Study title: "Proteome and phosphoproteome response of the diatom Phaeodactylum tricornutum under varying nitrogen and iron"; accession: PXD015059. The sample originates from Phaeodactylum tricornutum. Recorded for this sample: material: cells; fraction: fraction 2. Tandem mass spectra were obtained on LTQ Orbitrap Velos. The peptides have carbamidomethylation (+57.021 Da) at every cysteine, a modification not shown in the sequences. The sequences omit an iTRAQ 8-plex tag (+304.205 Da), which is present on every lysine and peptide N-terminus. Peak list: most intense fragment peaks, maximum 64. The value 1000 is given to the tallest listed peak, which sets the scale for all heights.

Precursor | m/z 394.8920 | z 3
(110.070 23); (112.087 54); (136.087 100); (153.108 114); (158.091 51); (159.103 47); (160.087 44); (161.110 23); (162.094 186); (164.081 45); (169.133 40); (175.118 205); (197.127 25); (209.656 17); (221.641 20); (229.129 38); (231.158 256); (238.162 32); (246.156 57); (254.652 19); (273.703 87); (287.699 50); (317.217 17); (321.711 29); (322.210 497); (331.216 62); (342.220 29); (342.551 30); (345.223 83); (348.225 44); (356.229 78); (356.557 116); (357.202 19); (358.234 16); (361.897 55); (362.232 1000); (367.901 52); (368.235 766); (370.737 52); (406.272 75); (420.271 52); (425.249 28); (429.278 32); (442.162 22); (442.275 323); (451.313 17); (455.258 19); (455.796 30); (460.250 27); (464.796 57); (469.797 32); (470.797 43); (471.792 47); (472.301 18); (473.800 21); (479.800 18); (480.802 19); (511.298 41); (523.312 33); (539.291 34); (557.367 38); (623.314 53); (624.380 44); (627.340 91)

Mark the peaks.
- y1 +R, 175.118
- y2 +A, 246.156
- y3 +V, 345.223
- y4 +P, 442.275
- y4^2+, 221.641
- b1^2+ +R, 231.158
- b2^2+ +L, 287.699
- y1-17, 158.091
- y2-17, 229.129
- y4-17, 425.249
- y5-98, 511.298
- y6-98, 624.380
- b2-17, 557.367
- b3-98^2+, 322.210
- b4-98^2+, 370.737
- b5-98^2+, 420.271
- b5-18^2+, 460.250
- precursor-98^3+, 362.232
- PV-28 internal, 169.133
- PV internal, 197.127
- R-17 immonium, 112.087

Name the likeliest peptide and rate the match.
  RLS[+79.9663]PVAR (99%)

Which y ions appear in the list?
y1, y2, y3 and y4.

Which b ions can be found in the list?
b1 and b2.